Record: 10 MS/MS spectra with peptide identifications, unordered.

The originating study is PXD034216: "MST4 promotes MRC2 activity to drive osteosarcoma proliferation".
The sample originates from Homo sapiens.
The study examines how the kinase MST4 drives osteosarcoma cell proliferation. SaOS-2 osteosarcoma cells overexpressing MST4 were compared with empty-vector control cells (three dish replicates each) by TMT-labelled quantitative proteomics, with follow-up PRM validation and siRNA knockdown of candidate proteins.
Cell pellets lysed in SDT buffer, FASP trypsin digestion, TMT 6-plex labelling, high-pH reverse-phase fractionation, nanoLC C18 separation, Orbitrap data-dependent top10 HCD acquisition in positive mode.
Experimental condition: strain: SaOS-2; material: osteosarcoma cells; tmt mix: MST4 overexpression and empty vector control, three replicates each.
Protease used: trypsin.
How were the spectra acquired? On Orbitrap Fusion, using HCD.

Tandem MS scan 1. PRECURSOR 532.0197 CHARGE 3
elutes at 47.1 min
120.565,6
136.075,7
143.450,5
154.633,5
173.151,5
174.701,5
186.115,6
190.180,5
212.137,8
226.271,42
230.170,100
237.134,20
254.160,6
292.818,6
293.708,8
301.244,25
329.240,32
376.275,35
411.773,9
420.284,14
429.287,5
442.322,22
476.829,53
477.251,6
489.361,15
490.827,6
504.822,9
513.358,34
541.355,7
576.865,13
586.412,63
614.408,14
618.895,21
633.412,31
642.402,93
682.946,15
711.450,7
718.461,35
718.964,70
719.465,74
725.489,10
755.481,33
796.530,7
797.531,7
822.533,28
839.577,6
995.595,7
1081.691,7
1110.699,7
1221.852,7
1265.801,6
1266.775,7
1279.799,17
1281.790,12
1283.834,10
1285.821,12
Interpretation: [TMT6plex]-VLAEIPRPLK[TMT6plex]
Conf.: 99%
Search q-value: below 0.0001 | Precursor neutral mass: 1593.037 Da
Ion assignments:
376.275	y1
489.361	y2
586.412	y3
293.708	y3++
839.577	y5
420.284	y5++
476.829	y6++
1081.691	y7
541.355	y7++
576.865	y8++
1265.801	y9
633.412	y9++
329.240	b1
442.322	b2
513.358	b3
642.402	b4
755.481	b5
504.822	b7++
725.489	y4-NH3
822.533	y5-NH3
411.773	y5-NH3++
301.244	a1
614.408	a4
254.160	int(PR)
230.170	whole tag

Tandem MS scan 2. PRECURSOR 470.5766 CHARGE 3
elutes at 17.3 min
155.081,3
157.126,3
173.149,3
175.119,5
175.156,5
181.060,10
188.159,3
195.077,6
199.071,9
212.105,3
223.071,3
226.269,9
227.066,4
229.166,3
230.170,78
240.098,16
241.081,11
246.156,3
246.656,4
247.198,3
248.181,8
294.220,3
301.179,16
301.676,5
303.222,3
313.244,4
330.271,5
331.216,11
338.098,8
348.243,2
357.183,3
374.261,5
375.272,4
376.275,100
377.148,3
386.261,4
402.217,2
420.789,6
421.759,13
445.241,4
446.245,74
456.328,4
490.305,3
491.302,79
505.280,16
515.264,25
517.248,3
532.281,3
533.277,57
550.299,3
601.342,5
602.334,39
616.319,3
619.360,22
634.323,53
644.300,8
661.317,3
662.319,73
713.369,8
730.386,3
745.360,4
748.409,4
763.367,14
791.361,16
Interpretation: [TMT6plex]-TDSEEQDK[TMT6plex]
Conf.: 99%
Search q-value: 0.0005 | Precursor neutral mass: 1408.708 Da
Ion assignments:
376.275	y1
491.302	y2
246.156	y2++
619.360	y3
748.409	y4
331.216	b1
446.245	b2
533.277	b3
662.319	b4
791.361	b5
602.334	y3-NH3
301.179	y3-H2O++
730.386	y4-H2O
515.264	b3-H2O
303.222	a1
505.280	a3
634.323	a4
763.367	a5
230.170	whole tag

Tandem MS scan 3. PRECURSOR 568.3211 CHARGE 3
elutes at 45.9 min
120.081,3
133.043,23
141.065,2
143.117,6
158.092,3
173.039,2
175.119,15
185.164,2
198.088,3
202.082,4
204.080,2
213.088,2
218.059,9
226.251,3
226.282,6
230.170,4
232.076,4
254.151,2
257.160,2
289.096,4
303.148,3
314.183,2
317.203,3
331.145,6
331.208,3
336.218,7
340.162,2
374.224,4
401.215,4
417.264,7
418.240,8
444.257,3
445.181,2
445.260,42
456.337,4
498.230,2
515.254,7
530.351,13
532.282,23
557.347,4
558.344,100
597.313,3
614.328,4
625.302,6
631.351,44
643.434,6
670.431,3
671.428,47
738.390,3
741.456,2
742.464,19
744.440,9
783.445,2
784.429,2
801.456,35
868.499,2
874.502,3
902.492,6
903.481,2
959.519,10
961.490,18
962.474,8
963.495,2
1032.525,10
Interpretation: [TMT6plex]-SGALLAC[Carbamidomethyl]GIVNSGVR
Conf.: 99%
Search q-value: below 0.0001 | Precursor neutral mass: 1701.941 Da
Ion assignments:
175.119	y1
331.208	y3
418.240	y4
532.282	y5
631.351	y6
744.440	y7
801.456	y8
961.490	y9
1032.525	y10
317.203	b1
374.224	b2
445.260	b3
558.344	b4
671.428	b5
742.464	b6
902.492	b7
959.519	b8
158.092	y1-NH3
257.160	y2-NH3
314.183	y3-NH3
401.215	y4-NH3
515.254	y5-NH3
614.328	y6-NH3
783.445	y8-H2O
784.429	y8-NH3
417.264	a3
530.351	a4
643.434	a5
874.502	a7
202.082	int(NS)
204.080	int(AC[Carbamidomethyl]-CO)
218.059	int(C[Carbamidomethyl]G)
232.076	int(AC[Carbamidomethyl])
289.096	int(AC[Carbamidomethyl]G)
331.145	int(C[Carbamidomethyl]GI)
133.043	Imm-C(cam)
230.170	whole tag

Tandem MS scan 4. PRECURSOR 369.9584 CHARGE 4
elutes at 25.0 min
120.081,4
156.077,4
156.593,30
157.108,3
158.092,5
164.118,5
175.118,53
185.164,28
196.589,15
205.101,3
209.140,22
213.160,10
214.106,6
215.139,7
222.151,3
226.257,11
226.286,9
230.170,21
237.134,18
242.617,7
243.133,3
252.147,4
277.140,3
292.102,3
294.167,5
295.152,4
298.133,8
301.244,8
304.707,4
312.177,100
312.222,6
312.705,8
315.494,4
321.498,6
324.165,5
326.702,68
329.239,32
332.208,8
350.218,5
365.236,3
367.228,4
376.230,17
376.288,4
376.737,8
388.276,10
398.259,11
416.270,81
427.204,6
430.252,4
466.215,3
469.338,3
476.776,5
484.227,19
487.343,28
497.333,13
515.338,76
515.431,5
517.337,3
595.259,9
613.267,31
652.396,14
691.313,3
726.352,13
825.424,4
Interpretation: [TMT6plex]-VSVHVIEGDHR
Conf.: 99%
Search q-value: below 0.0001 | Precursor neutral mass: 1475.804 Da
Ion assignments:
175.118	y1
312.177	y2
156.593	y2++
427.204	y3
214.106	y3++
484.227	y4
242.617	y4++
613.267	y5
726.352	y6
825.424	y7
321.498	y8+++
329.239	b1
416.270	b2
515.338	b3
652.396	b4
326.702	b4++
157.108	y1-H2O
158.092	y1-NH3
294.167	y2-H2O
295.152	y2-NH3
205.101	y3-H2O++
466.215	y4-H2O
595.259	y5-H2O
298.133	y5-H2O++
398.259	b2-H2O
497.333	b3-H2O
367.228	b5-H2O++
301.244	a1
388.276	a2
487.343	a3
185.164	int(VI-CO)
209.140	int(VH-CO)
213.160	int(VI)
215.139	int(IE-CO)
237.134	int(VH)
243.133	int(IE)
324.165	int(SVH)
350.218	int(HVI)
230.170	whole tag

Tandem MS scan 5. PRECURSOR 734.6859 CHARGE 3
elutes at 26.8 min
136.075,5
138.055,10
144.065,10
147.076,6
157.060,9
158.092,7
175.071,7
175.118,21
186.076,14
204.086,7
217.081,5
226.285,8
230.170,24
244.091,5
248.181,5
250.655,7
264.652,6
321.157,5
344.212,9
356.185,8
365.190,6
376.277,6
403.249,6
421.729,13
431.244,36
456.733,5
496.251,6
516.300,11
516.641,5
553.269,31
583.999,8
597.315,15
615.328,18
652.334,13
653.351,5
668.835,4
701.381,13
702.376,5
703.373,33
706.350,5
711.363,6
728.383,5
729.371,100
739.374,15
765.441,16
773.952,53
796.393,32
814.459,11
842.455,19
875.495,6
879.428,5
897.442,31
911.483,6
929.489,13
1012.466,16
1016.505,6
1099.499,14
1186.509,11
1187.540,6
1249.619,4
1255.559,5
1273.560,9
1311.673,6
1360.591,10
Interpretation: [TMT6plex]-NSPSNLSSSSDTGSVGGTYR
Conf.: 99%
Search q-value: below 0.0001 | Precursor neutral mass: 2201.036 Da
Ion assignments:
175.118	y1
496.251	y4
553.269	y5
652.334	y6
739.374	y7
796.393	y8
897.442	y9
1012.466	y10
1099.499	y11
1273.560	y13
1360.591	y14
344.212	b1
431.244	b2
615.328	b4
729.371	b5
842.455	b6
929.489	b7
158.092	y1-NH3
321.157	y2-NH3
879.428	y9-H2O
1255.559	y13-H2O
597.315	b4-H2O
711.363	b5-H2O
911.483	b7-H2O
403.249	a2
701.381	a5
814.459	a6
147.076	int(SS-CO)
157.060	int(SS-H2O)
175.071	int(SS)
217.081	int(DT)
136.075	Imm-Y
230.170	whole tag

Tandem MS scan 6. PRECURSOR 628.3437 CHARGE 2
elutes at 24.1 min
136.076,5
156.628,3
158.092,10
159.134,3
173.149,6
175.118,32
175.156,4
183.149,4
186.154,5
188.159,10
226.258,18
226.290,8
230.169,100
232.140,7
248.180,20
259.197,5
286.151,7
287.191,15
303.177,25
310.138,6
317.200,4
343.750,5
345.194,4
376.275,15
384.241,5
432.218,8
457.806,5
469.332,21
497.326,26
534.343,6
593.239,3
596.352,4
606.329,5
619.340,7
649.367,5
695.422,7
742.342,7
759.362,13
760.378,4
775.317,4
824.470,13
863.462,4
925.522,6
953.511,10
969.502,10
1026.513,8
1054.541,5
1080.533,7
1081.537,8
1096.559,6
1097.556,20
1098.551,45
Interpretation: [TMT6plex]-GPLPTEEQR
Conf.: 99%
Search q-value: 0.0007 | Precursor neutral mass: 1254.673 Da
Ion assignments:
175.118	y1
303.177	y2
432.218	y3
759.362	y6
969.502	y8
287.191	b1
384.241	b2
497.326	b3
695.422	b5
824.470	b6
953.511	b7
158.092	y1-NH3
286.151	y2-NH3
742.342	y6-NH3
259.197	a1
469.332	a3
925.522	a7
619.340	precursor-H2O++
230.169	whole tag

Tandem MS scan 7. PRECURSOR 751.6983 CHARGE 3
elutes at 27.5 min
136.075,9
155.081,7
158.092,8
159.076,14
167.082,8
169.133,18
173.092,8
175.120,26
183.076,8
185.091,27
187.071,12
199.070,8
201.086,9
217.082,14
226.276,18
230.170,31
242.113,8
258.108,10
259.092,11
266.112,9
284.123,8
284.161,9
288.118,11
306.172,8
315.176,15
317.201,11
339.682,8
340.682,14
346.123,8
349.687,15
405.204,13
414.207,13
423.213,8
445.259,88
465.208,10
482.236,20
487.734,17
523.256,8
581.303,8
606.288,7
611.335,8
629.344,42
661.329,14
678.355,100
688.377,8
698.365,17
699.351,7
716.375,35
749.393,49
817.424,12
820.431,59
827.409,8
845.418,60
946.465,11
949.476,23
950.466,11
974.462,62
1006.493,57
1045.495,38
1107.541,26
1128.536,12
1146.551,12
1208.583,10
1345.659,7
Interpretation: [TMT6plex]-SQPSSEEATTGEAAPVSGYR
Conf.: 99%
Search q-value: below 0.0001 | Precursor neutral mass: 2252.073 Da
Ion assignments:
175.120	y1
482.236	y4
581.303	y5
678.355	y6
339.682	y6++
749.393	y7
820.431	y8
949.476	y9
1006.493	y10
1107.541	y11
1208.583	y12
317.201	b1
445.259	b2
629.344	b4
716.375	b5
845.418	b6
974.462	b7
1045.495	b8
1146.551	b9
158.092	y1-NH3
465.208	y4-NH3
661.329	y6-NH3
611.335	b4-H2O
698.365	b5-H2O
699.351	b5-NH3
827.409	b6-H2O
1128.536	b9-H2O
688.377	a5
817.424	a6
946.465	a7
155.081	int(AT-H2O)
159.076	int(TG)
167.082	int(PS-H2O)
173.092	int(AT)
183.076	int(EA-H2O)
185.091	int(PS)
187.071	int(GE)
199.070	int(SE-H2O)
201.086	int(EA)
217.082	int(SE)
258.108	int(GEA)
259.092	int(EE)
284.161	int(PVS)
288.118	int(TGE)
346.123	int(SEE)
136.075	Imm-Y
230.170	whole tag

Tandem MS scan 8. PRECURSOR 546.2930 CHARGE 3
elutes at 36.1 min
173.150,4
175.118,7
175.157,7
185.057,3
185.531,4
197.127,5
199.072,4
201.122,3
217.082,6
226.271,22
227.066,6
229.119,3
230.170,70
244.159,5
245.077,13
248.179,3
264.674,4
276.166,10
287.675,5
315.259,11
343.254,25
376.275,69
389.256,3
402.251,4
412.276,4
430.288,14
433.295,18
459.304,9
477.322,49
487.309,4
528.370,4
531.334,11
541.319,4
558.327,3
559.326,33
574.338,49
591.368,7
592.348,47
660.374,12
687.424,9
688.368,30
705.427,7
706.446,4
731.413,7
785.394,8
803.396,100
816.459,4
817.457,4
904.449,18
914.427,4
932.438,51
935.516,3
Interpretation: [TMT6plex]-ISEEDELDTK[TMT6plex]
Conf.: 99%
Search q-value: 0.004 | Precursor neutral mass: 1635.857 Da
Ion assignments:
376.275	y1
477.322	y2
592.348	y3
705.427	y4
343.254	b1
430.288	b2
559.326	b3
688.368	b4
803.396	b5
932.438	b6
574.338	y3-H2O
287.675	y3-H2O++
687.424	y4-H2O
816.459	y5-H2O
412.276	b2-H2O
541.319	b3-H2O
914.427	b6-H2O
315.259	a1
531.334	a3
660.374	a4
904.449	a6
199.072	int(SE-H2O)
201.122	int(LD-CO)
217.082	int(SE)
227.066	int(ED-H2O)
229.119	int(LD)
245.077	int(ED)
230.170	whole tag
817.457	y5-H2O 13C

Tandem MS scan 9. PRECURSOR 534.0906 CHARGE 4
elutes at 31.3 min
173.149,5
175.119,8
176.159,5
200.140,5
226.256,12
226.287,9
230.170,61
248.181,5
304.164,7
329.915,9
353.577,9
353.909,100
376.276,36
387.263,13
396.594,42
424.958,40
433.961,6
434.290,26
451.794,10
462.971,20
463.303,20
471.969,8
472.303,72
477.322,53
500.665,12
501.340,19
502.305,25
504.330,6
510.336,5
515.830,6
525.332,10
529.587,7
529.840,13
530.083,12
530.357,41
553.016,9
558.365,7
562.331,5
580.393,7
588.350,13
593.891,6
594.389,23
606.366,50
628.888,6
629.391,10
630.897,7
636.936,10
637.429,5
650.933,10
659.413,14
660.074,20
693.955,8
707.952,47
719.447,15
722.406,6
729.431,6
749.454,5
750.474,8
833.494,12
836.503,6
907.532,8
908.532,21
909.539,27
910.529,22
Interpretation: [TMT6plex]-K[TMT6plex]K[TMT6plex]DQINIETK[TMT6plex]
Conf.: 99%
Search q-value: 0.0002 | Precursor neutral mass: 2132.333 Da
Ion assignments:
376.276	y1
477.322	y2
606.366	y3
719.447	y4
833.494	y5
530.357	b3++
353.909	b3+++
594.389	b4++
396.594	b4+++
650.933	b5++
434.290	b5+++
707.952	b6++
472.303	b6+++
553.016	b8+++
588.350	y3-H2O
529.587	precursor-H2O++++
529.840	precursor-NH3++++
230.170	whole tag

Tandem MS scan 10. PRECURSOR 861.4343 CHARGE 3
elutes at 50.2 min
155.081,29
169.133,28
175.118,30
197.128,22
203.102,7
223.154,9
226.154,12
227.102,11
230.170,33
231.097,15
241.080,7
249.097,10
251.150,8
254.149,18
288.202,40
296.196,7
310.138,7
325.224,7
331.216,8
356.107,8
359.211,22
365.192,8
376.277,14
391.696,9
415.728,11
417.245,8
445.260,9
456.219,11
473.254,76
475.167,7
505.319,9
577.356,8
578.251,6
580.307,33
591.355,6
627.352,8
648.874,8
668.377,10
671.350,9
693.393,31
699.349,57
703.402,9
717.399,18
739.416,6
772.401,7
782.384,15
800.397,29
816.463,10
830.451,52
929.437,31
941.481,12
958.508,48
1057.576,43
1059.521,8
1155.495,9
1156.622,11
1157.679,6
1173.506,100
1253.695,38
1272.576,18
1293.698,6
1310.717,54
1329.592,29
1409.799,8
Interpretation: [TMT6plex]-ENPETEEDVGPVVQHIYELR
Conf.: 99%
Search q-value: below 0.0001 | Precursor neutral mass: 2581.281 Da
Ion assignments:
175.118	y1
288.202	y2
417.245	y3
580.307	y4
693.393	y5
830.451	y6
415.728	y6++
958.508	y7
1057.576	y8
1253.695	y10
627.352	y10++
1310.717	y11
359.211	b1
473.254	b2
699.349	b4
800.397	b5
929.437	b6
1173.506	b8
1272.576	b9
1329.592	b10
941.481	y7-NH3
1293.698	y11-NH3
782.384	b5-H2O
1155.495	b8-H2O
331.216	a1
445.260	a2
671.350	a4
772.401	a5
155.081	int(GP)
169.133	int(PV-CO)
197.128	int(PV)
203.102	int(ET-CO)
223.154	int(HI-CO)
227.102	int(PE)
231.097	int(ET)
251.150	int(HI)
254.149	int(VGP)
296.196	int(PVV)
365.192	int(VQH)
475.167	int(TEED)
230.170	whole tag